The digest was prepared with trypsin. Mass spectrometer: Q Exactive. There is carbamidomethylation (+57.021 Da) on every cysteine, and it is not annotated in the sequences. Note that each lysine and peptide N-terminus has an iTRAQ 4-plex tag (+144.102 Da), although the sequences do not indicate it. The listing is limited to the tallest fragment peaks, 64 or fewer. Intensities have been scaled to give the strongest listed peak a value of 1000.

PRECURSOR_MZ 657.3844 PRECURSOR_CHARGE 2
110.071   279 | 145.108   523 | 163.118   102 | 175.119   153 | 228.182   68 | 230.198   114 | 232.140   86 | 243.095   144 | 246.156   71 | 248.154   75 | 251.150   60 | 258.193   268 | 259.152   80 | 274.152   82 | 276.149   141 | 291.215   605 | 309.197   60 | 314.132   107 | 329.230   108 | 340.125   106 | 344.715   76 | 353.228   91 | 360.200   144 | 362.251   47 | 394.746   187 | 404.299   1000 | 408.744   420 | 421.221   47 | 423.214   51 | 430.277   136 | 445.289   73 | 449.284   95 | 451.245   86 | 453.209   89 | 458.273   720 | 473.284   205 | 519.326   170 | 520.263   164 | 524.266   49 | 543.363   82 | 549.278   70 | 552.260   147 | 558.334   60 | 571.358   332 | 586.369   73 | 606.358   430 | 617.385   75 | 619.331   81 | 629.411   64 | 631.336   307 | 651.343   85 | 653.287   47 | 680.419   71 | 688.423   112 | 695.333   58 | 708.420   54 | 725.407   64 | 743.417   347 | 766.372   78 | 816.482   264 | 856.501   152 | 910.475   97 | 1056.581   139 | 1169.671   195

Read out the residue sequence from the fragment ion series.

The precursor ion at m/z 657.3844 carries charge 2+, so its neutral mass is 1312.754 Da.

y series (read from the C-terminus; start 19.018, water plus a proton):
y1 291.215: +272.197 = K(+144.10)
y2 404.299: +113.084 = L/I
y3 519.326: +115.027 = D
y4 606.358: +87.032 = S
y5 743.417: +137.059 = H
y6 856.501: +113.084 = L/I
y8 1056.581: +200.080 = a gap that could be A + E
End of the y ladder to MH+: 257.18 = L/I with the terminal +144.10

The b series is read from the N-terminus and starts from a proton (1.007):
b1 258.193: +257.186 = L/I with the terminal +144.10
b2 329.230: +71.037 = A
b3 458.273: +129.043 = E
b4 571.358: +113.085 = L/I
b5 708.420: +137.062 = H
b7 910.475: +202.055 = a gap that could be D + S
From the final b ion to the whole peptide (MH+ minus water): 385.28 = a gap that could be K(+144.10) + L/I

The matched sequence, LAELHSDLK, has a theoretical mass of 1312.759 Da. The masses do not tell L from I, so that choice is not read from the ladders.

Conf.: almost certain
Interpreted peaks: imm. H 110.071, cleaved tag 145.108, a1 230.198, int. LH 251.150, b1 258.193, y1 291.215, b2 329.230, int. HSD 340.125, y2 404.299, a3 430.277, int. LHSD 453.209, b3 458.273, y3 519.326, a4 543.363, b4 571.358, y4 606.358, a5 680.419, b5 708.420, y5-H2O 725.407, y5 743.417, y6 856.501, b7 910.475, y8 1056.581